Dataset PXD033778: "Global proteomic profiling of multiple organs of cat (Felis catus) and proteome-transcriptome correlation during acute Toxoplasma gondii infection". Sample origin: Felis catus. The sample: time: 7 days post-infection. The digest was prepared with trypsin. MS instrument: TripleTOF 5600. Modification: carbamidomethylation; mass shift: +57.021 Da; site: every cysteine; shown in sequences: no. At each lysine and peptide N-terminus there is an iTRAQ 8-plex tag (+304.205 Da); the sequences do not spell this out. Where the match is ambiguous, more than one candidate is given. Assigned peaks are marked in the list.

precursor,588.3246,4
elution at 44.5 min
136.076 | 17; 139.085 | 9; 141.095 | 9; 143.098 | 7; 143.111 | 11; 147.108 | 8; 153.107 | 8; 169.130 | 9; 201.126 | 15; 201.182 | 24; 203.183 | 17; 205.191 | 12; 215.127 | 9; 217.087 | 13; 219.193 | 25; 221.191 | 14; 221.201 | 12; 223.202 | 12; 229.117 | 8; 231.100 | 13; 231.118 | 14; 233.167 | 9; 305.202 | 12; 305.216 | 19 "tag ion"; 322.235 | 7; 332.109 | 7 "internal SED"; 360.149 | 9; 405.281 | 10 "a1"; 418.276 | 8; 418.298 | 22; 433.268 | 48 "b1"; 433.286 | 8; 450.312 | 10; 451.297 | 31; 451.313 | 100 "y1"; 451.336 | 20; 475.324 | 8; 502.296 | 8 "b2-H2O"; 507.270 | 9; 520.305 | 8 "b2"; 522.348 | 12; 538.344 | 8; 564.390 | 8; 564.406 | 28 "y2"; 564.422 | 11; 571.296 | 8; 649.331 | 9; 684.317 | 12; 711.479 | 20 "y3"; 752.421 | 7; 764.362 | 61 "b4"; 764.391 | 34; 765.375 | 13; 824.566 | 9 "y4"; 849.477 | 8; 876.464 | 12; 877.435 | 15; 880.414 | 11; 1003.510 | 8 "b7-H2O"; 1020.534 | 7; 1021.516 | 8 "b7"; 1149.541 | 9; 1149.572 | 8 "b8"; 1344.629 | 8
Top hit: QSEDLGSQFTEIFIK
Chance of being right: 99%
Lower-ranked matches: none
Modified residues: only the fixed ones; Formula: C92[13C]14H168N24[15N]2O33; Intensity explained: 36%; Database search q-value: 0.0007; Source protein: General vesicular transport factor p115 (USO1, A0ABI7X9N0); Position in protein: 109-123; Species: Felis catus; Precursor neutral mass: 2349.269 Da